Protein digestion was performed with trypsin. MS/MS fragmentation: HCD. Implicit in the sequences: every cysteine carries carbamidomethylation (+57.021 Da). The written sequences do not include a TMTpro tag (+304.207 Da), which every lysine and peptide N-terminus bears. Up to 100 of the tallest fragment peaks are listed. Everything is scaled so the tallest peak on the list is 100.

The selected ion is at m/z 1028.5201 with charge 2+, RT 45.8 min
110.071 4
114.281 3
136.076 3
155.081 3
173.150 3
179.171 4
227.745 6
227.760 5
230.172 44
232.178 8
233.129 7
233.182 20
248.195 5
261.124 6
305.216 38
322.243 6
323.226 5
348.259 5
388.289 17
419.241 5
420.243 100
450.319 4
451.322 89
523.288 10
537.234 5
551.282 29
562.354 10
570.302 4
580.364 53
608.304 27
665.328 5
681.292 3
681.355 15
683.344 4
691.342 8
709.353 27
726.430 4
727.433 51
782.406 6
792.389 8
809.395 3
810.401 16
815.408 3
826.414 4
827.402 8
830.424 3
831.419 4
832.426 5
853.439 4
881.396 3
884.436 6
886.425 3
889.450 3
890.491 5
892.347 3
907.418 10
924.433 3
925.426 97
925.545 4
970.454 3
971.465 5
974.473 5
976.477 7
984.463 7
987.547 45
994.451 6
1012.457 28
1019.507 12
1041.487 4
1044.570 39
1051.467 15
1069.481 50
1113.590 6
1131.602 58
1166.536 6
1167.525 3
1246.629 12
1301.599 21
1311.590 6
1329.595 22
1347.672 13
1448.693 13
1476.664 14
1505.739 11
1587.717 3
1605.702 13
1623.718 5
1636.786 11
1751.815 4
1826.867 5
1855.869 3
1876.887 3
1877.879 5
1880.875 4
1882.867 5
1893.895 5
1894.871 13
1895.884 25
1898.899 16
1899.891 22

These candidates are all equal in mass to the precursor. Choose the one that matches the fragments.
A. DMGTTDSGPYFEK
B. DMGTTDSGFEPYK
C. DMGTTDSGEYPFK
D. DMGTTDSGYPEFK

The answer is DMGTTDSGPYFEK, option A. Counting the matched b and y ions gives 23 for A, 17 for B, 17 for C and 19 for D.

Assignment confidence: 0.99
Assignments:
136.08,imm Y
155.08,internal-GP
233.13,internal-PY-28
261.12,internal-PY
305.22,tag ion
420.24,b1
451.32,y1
523.29,a2
537.23,internal-PYFE
551.28,b2
562.35,y2-18
580.36,y2
608.30,b3
681.36,a4
691.34,b4-18
709.35,b4
727.43,y3
782.41,a5
792.39,b5-18
810.40,b5
890.49,y4
907.42,b6-18
925.43,b6
984.46,a7
987.55,y5
994.45,b7-18
1012.46,b7
1019.51,parent-18^2
1041.49,a8
1044.57,y6
1051.47,b8-18
1069.48,b8
1113.59,y7-18
1131.60,y7
1166.54,b9
1246.63,y8
1301.60,a10
1311.59,b10-18
1329.60,b10
1347.67,y9
1476.66,b11
1505.74,y11
1605.70,b12
1636.79,y12